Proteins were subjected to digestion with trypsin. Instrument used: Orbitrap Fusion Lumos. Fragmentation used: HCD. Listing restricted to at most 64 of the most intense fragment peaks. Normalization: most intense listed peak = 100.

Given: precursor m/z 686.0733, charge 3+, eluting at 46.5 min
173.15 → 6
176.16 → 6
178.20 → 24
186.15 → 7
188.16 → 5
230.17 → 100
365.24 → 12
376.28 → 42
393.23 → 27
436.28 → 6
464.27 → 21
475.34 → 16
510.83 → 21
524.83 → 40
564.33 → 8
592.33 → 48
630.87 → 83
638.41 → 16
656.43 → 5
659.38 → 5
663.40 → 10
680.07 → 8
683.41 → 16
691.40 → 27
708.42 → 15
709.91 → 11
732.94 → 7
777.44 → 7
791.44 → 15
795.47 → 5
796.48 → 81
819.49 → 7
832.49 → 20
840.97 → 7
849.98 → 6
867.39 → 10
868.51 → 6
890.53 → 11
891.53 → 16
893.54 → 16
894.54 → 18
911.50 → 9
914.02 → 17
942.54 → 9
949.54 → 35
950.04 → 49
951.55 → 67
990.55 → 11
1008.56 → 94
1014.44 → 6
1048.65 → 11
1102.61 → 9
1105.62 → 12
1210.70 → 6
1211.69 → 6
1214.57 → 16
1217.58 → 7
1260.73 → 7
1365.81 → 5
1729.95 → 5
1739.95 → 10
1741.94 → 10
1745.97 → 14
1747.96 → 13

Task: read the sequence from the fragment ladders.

A neutral mass of 2055.198 Da follows from the precursor at m/z 686.0733 with charge 3+.

For the y series, read from the C-terminus and start from water plus a proton (19.018):
y1 376.28: +357.26 = K(+229.16)
y2 475.34: +99.06 = V
y3 638.41: +163.07 = Y
y5 796.48: +158.07 = a gap that fits A + S, or G + T (order open)
y6 911.50: +115.02 = D
y7 1008.56: +97.06 = P
y8 1365.81: +357.25 = K(+229.16)
Last y ion to whole peptide (MH+): 690.40 = a gap, not read here

b fragments, read from the N-terminus, starting with one proton (1.007):
b1 393.23: +392.22 = Y with the terminal +229.16
b2 464.27: +71.04 = A
b3 592.33: +128.06 = Q
b4 691.40: +99.07 = V
b5 1048.65: +357.25 = K(+229.16)
b7 1260.73: +212.08 = a gap that fits D + P (order open)

These singly charged ions give only part of the sequence: [TMT6plex]-YAQVK[TMT6plex]PD[158.07 Da]YVK[TMT6plex].

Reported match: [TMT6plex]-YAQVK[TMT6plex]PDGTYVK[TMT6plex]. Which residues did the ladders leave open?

- GT: calculated 158.069, observed 158.07
Total: 2055.197 Da calculated, 2055.198 Da from the precursor.

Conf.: 99%
Fragment assignments:
y1 +K[TMT6plex]: 376.28
y2 +V: 475.34
y3 +Y: 638.41
y5 +GT: 796.48
y6 +D: 911.50
y7 +P: 1008.56
y8 +K[TMT6plex]: 1365.81
y8(2+): 683.41
y9(2+) +V: 732.94
y11(2+) +AQ: 832.49
b1 +[TMT6plex]-Y: 393.23
b2 +A: 464.27
b3 +Q: 592.33
b4 +V: 691.40
b5 +K[TMT6plex]: 1048.65
b5(2+): 524.83
b7 +PD: 1260.73
b7(2+): 630.87
b8(2+) +G: 659.38
b9(2+) +T: 709.91
b10(2+) +Y: 791.44
b11(2+) +V: 840.97
y7-18: 990.55
a1: 365.24
a2: 436.28
a3: 564.33
a4: 663.40
precursor-18(3+): 680.07
int. AQVK[TMT6plex]: 656.43
intact tag: 230.17